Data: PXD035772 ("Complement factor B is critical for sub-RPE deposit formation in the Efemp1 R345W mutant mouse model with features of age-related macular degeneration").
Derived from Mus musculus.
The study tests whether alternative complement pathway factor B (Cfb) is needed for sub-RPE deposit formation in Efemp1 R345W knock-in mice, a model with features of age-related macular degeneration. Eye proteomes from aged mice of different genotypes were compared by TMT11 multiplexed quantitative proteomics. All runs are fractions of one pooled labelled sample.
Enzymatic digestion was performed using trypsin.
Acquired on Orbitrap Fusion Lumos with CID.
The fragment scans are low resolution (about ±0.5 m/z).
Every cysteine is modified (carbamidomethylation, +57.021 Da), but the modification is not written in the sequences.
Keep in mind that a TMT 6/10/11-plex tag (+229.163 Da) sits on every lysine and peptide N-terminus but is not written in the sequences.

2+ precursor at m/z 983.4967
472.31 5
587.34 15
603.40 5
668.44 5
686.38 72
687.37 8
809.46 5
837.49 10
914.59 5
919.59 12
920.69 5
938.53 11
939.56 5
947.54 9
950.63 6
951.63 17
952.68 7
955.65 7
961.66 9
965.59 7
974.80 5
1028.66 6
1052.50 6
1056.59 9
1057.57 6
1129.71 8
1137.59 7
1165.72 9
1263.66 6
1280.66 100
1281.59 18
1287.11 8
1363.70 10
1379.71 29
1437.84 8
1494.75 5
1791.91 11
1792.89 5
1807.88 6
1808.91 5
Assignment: GGQMSFTNLDVPSLDR
P(correct): 99%
Formula: C81[13C]4H137N22[15N]O28S; Calculated monoisotopic mass: 1964.9829 Da; Bond coverage: 9 of 15; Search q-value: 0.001; Organism: Mus musculus
Fragment annotation: y5 = 587.34 | b4 = 603.40 | y6-18 = 668.44 | y6 = 686.38 | y6 iso1 = 687.37 | a6 = 809.46 | b6 = 837.49 | y8 = 914.59 | b7 = 938.53 | b7 iso1 = 939.56 | y9 = 1028.66 | b8 = 1052.50 | y10 = 1129.71 | a9 = 1137.59 | b9 = 1165.72 | b10-17 = 1263.66 | b10 = 1280.66 | b10 iso1 = 1281.59 | y12 = 1363.70 | b11 = 1379.71 | y13 = 1494.75 | b15 = 1791.91 | b15 iso1 = 1792.89